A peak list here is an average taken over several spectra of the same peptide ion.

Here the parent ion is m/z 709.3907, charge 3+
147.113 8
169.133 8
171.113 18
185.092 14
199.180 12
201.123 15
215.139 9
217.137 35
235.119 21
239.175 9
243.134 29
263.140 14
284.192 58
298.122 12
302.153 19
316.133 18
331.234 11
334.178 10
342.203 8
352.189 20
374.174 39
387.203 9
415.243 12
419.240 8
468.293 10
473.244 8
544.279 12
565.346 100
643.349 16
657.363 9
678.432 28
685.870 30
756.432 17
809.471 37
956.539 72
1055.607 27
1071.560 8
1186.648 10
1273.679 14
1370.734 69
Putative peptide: IGIMLEVPSMVFMLPHLAK
Confidence: 99%
Mods: none | Formula: C99H164N22O23S3 | Species: Escherichia coli | Residues whose order the peaks leave open: I1-G2, I3-E6, L17-A18
Peak identities:
| m/z | ion |
|---|---|
| 565.346 | y5+ |
| 956.539 | y8+ |
| 1370.734 | y12+ |
| 374.174 | internal MLE |
| 809.471 | y7+ |
| 685.870 | y12++ |
| 243.134 | internal LE |
| 678.432 | y6+ |
| 1055.607 | y9+ |
| 235.119 | internal PH |
| 302.153 | internal GIM |
| 316.133 | internal PSM |
| 171.113 | b2+ |
| 756.432 | b7+ |
| 201.123 | y2-NH3+ |
| 1273.679 | y11+ |
| 185.092 | internal PS |
| 415.243 | internal GIML |
| 298.122 | internal PSM-H2O |
| 331.234 | y3+ |
| 468.293 | y4+ |
| 1186.648 | y10+ |
| 215.139 | internal LE-CO |
| 657.363 | b6+ |
| 419.240 | internal PHLA |
| 473.244 | internal MLEV |
| 147.113 | y1+ |
| 1071.560 | b10+ |
| 342.203 | internal LEV |

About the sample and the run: Sample: Escherichia coli. These are HCD spectra.